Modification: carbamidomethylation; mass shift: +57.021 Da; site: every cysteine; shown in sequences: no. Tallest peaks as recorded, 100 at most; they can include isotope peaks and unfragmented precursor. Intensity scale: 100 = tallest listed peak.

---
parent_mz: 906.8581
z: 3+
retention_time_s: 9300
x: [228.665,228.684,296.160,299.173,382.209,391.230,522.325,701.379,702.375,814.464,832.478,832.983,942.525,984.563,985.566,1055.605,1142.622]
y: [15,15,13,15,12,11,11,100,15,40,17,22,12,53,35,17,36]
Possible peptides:
  LANITTINTLPPTLLSAGILPQMVAR (fairly confident)
PTMs: none
Formula: C122H212N32O35S
Theoretical neutral mass: 2717.5514 Da
Precursor mass error: +0.4 ppm
Explained intensity: 84%
Protein: Very-long-chain 3-oxooacyl-coA reductase let-767 (let-767, Q09517)
Position in protein: 154-179
Protein's organism: Caenorhabditis elegans
Neutral mass: 2717.552 Da
Fragment matches: 701.379 -> y6+, 814.464 -> y7+ +L, 984.563 -> y9+ +GI, 1142.622 -> y11+ +SA, 832.478 -> y16++, 299.173 -> b3+ +LAN, 942.525 -> b9+, 1055.605 -> b10+ +L, 296.160 -> internal PPT, 522.325 -> internal PPTLL, 832.983 -> y16++ iso1, 985.566 -> y9+ iso1

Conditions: Sample: Caenorhabditis elegans. Experimental condition: material: whole animals, neuronal proteins labelled by TurboID; genotype: pkc-1(nj3) loss of function; pan-neuronal TurboID; time: young adult; extract: streptavidin-enriched proteins, total peptides. Enzyme: trypsin. Fragmentation was carried out by HCD, with Q Exactive HF as the instrument.